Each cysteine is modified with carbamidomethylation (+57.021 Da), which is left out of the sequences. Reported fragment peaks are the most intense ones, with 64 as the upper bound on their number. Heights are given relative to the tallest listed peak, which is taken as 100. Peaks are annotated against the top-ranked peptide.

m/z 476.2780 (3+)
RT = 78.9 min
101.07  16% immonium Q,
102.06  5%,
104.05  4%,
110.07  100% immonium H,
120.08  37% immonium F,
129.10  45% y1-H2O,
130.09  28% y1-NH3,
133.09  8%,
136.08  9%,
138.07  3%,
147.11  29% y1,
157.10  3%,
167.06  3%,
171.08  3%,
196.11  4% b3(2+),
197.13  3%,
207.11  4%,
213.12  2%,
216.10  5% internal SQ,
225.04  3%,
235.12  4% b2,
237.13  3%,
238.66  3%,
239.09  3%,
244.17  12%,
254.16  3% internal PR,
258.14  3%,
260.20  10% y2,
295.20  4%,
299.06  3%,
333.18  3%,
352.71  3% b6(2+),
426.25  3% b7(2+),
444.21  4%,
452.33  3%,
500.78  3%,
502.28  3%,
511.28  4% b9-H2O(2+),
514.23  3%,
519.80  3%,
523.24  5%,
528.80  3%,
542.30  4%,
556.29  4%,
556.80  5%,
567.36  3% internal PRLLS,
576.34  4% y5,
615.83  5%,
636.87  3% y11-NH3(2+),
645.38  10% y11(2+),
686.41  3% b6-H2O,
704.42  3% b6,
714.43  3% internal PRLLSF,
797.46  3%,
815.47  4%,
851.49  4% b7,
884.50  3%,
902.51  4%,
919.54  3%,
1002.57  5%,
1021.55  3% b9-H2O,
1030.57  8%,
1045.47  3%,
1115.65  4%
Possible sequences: {"HPRLLSFTSQLK": "99%"}
Mods: none
Molecular formula: C65H107N19O17
Calculated monoisotopic mass: 1425.8092 Da
Cleavages seen: 7 of 11
Protein match: Solute carrier family 12 member 7 (Slc12a7, Q9WVL3)
Neutral mass: 1425.812 Da

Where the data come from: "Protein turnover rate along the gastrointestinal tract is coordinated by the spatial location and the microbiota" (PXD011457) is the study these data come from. Material from Mus musculus was analysed. The sample: fraction: SAX fraction pH 11. Enzymatic digestion was performed using trypsin. Fragmentation used: HCD.